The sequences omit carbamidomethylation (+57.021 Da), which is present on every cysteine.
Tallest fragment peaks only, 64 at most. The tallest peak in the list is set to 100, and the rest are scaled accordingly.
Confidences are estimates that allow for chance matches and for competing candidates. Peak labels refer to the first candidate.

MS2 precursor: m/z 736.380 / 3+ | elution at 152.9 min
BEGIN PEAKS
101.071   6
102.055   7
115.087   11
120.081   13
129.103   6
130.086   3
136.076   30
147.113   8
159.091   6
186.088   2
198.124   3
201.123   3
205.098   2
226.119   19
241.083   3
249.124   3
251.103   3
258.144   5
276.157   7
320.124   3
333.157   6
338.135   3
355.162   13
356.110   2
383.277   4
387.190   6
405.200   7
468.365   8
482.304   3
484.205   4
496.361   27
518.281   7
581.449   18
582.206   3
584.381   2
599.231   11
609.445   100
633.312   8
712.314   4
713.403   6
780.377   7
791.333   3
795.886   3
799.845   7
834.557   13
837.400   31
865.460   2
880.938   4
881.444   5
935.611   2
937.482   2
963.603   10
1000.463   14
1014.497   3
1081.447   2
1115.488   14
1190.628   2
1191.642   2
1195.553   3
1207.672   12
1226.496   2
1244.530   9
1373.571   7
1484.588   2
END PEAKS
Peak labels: {"147.11": "y1 +K", "276.16": "y2 +E", "405.20": "y3 +E", "518.28": "y4 +I", "633.31": "y5 +D", "780.38": "y6 +F", "837.40": "y7 +G", "1000.46": "y8 +Y", "1115.49": "y9 +D", "1244.53": "y10 +E", "1373.57": "y11 +E", "799.85": "y13++ +PQ", "383.28": "b3 +RLL", "496.36": "b4 +I", "609.45": "b5 +L", "834.56": "b7 +PQ", "963.60": "b8 +E", "482.30": "b8++", "1207.67": "b10 +ED", "129.10": "y1-H2O", "130.09": "y1-NH3", "258.14": "y2-H2O", "387.19": "y3-H2O", "791.33": "y13-NH3++", "468.37": "a4", "581.45": "a5", "935.61": "a8", "198.12": "PQ-CO internal", "205.10": "GF internal", "226.12": "PQ internal", "320.12": "GFD internal", "355.16": "PQE internal", "484.21": "PQEE internal", "599.23": "PQEED internal", "101.07": "Q immonium", "102.06": "E immonium", "120.08": "F immonium", "136.08": "Y immonium"}
Best candidate: RLLILPQEEDYGFDIEEK, 99%
Modifications: none
Elemental formula: C100H155N23O33
Calculated monoisotopic mass: 2206.1158 Da
Intensity explained: 83%
From protein: Phosphatidylinositol 3,4,5-trisphosphate-dependent Rac exchanger 1 protein (PREX1, Q8TCU6)
Residues: 625-642
Taxon: Homo sapiens
Order taken from the database: R1-L3, P6-Q7

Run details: Origin (species): Homo sapiens. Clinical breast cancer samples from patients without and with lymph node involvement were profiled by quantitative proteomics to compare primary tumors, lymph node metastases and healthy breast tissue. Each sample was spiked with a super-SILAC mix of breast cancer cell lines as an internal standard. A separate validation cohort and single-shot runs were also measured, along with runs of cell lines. Sample conditions: strain: MCF7; material: cell line. Peptides were produced with trypsin as the protease. The method of fragmentation was HCD.